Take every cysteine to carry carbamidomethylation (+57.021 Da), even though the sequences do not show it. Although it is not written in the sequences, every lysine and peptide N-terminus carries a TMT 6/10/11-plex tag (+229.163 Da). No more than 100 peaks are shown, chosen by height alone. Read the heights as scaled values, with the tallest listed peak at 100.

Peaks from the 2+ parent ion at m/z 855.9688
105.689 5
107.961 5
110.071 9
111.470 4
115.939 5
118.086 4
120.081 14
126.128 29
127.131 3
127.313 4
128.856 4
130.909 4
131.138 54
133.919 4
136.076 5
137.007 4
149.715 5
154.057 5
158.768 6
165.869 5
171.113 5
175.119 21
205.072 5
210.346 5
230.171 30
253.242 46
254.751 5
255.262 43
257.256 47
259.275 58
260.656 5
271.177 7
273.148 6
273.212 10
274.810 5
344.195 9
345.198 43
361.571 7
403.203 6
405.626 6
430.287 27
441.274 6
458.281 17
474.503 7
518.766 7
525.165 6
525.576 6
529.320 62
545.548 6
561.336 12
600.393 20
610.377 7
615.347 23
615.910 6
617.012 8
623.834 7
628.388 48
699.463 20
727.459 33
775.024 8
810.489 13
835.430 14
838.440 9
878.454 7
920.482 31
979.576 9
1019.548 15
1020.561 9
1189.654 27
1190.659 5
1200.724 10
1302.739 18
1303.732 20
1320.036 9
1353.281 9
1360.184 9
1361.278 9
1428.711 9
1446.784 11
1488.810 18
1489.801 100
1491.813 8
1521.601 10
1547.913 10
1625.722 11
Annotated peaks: 175.119 -> y1; 561.336 -> y5; 345.198 -> b1; 458.281 -> b2; 529.320 -> b3; 628.388 -> b4; 727.459 -> b5; 271.177 -> y2-NH3; 920.482 -> y8-CH4SO; 1019.548 -> y9-CH4SO; 1189.654 -> y11-CH4SO; 1302.739 -> y12-CH4SO; 610.377 -> b4-H2O; 810.489 -> b6-CH4SO; 430.287 -> a2; 600.393 -> a4; 699.463 -> a5; 120.081 -> F immonium; 230.171 -> tag ion; 126.128 -> reporter ion; 127.131 -> reporter ion; 131.138 -> reporter ion; 1190.659 -> y11-CH4SO iso1; 1303.732 -> y12-CH4SO iso1
Interpretation: DLAVVM[Oxidation]FETATLR
Chance of being right: 99%
Other possibilities: n/a
Mods: oxidation on M6 | Calculated monoisotopic mass: 1709.9225 Da | Precursor error: +0.3 ppm | Explained intensity: 45% | Bond coverage: 7 of 12 | Order taken from the database: M6-E8, T9-L12

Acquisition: The sample under study is from Mytilus galloprovincialis. The sample: run type: fraction series; material: gills; mixed conditions: control, solvent control (acetone) and TDCPP 10 µg/L at 7 and 28 days; extract: high pH reversed-phase peptide fraction; fraction: fraction 6. The digesting enzyme was trypsin. The data come from LTQ Orbitrap Elite.